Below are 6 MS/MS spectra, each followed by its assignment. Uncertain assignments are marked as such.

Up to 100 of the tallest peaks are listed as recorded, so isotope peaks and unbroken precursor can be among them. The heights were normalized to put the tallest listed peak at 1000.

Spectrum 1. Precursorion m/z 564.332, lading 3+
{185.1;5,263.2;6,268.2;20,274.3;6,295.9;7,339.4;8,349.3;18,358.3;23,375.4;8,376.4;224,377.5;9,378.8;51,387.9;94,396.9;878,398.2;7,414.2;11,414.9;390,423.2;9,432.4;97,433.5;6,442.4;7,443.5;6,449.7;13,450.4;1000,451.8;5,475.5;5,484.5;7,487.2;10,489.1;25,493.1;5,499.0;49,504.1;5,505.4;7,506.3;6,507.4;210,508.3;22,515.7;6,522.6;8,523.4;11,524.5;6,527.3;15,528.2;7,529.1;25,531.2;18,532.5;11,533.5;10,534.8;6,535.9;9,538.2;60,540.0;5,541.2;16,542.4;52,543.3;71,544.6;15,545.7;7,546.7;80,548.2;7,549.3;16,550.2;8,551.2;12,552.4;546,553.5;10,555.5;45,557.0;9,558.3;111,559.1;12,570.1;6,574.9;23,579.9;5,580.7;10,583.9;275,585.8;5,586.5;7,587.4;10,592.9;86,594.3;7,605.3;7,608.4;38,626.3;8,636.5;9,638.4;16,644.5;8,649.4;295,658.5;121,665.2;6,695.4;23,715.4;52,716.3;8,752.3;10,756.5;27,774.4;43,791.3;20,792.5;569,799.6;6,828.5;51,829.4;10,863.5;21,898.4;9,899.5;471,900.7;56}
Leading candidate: unknown
Neutral mass: 1689.974 Da

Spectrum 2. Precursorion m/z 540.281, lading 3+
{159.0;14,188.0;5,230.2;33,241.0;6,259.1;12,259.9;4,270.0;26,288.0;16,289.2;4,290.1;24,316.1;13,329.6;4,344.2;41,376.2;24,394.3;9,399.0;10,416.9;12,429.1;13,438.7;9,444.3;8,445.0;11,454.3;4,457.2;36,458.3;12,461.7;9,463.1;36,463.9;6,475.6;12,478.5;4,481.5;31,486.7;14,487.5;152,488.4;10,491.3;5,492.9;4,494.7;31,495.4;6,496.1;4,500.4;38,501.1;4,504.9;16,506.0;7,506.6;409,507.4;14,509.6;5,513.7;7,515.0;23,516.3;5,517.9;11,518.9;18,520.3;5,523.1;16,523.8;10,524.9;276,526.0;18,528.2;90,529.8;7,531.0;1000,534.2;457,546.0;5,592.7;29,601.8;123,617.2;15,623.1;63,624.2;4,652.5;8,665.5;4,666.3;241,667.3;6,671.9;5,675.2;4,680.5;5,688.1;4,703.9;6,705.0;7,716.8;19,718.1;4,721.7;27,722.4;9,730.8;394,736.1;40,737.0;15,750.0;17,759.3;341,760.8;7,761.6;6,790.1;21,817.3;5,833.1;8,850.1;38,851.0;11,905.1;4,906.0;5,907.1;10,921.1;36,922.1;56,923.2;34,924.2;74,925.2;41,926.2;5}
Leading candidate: no confident match
Neutral mass: 1617.821 Da

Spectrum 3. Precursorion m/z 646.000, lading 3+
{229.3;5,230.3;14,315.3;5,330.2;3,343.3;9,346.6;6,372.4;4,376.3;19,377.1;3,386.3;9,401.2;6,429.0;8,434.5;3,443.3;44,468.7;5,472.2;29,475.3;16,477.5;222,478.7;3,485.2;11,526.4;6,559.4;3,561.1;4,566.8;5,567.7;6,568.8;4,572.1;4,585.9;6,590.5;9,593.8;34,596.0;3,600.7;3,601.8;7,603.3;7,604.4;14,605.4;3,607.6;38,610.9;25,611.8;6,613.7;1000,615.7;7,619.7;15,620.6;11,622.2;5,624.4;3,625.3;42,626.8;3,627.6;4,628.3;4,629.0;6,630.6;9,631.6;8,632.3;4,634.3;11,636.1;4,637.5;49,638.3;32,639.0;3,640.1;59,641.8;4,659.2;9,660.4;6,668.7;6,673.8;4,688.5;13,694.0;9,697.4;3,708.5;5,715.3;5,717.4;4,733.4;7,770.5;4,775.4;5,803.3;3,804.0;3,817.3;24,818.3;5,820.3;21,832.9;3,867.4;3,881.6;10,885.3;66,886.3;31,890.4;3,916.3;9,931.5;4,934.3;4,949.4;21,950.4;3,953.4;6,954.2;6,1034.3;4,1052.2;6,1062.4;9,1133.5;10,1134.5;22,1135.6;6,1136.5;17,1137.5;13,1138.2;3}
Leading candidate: (+229.16)-RVTNAIS(+79.97)PESSPGVGR - low / (+229.16)-RVTNAISPESS(+79.97)PGVGR - very low / (+229.16)-RVT(+79.97)NAISPESSPGVGR - very low
The site of the modification is ambiguous.
Neutral mass: 1934.978 Da
Assigned peaks for the leading candidate:
885.3  y9
443.3  y9++
477.5  b7-H3PO4++
613.7  precursor-H3PO4+++
886.3  y9 M+1

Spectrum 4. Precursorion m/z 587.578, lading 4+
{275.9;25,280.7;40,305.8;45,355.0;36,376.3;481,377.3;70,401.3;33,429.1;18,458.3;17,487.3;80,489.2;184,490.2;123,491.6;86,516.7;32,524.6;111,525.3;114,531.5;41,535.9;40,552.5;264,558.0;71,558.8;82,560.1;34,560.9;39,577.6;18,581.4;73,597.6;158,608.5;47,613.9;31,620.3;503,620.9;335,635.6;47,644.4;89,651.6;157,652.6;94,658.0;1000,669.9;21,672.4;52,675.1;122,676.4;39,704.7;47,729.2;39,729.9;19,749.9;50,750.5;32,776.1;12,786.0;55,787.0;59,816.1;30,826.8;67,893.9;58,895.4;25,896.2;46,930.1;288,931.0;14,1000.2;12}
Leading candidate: unidentified
Neutral mass: 2346.283 Da

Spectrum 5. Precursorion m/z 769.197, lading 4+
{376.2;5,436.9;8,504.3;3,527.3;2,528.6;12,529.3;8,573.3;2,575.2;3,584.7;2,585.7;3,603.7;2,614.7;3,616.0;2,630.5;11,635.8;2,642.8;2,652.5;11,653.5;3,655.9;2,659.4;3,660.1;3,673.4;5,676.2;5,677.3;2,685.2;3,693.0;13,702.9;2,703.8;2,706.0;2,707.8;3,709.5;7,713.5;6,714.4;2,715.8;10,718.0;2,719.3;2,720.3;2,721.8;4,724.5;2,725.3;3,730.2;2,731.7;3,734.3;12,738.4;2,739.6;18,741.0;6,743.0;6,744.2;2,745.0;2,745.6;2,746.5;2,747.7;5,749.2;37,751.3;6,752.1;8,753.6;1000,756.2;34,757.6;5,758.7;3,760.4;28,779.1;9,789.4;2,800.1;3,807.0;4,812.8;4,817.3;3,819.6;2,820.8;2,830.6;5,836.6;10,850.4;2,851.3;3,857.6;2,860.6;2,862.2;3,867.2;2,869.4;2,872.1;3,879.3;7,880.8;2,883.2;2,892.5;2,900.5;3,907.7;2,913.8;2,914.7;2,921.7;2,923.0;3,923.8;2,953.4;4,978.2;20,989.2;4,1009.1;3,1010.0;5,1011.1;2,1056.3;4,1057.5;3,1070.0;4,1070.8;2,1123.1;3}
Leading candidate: no peptide assigned
Neutral mass: 3072.759 Da

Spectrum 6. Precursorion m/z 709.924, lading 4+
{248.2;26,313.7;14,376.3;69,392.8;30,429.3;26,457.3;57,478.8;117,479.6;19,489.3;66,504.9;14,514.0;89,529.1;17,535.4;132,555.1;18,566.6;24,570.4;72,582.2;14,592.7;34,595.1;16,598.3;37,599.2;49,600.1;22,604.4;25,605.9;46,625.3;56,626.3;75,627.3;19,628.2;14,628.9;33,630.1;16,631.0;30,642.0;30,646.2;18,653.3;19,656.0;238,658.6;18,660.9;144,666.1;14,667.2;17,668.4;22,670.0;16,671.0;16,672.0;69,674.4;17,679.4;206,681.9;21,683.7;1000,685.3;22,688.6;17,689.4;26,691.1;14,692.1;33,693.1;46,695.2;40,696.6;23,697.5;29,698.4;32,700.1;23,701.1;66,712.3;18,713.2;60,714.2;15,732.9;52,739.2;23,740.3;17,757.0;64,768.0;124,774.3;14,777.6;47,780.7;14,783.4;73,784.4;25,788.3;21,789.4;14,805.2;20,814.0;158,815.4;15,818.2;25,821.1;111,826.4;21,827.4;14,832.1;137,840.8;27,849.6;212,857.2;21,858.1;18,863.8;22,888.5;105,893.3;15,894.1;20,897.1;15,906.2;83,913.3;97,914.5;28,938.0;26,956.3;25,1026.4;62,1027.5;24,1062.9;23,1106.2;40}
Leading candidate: (+229.16)-QAVC(+57.02)ILIEK(+229.16)LSLSRM(+15.99)PFK(+229.16) - medium
Neutral mass: 2835.667 Da
Assigned peaks:
376.3  y1
429.3  b2
814.0  b10++
832.1  y10-H2O++
783.4  b5-H2O

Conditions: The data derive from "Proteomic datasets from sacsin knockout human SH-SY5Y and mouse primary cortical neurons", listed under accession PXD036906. Taxon: Mus musculus. Proteins were cut into peptides with trypsin. Fragmentation used: CID. Fragment tolerance: 0.5 m/z.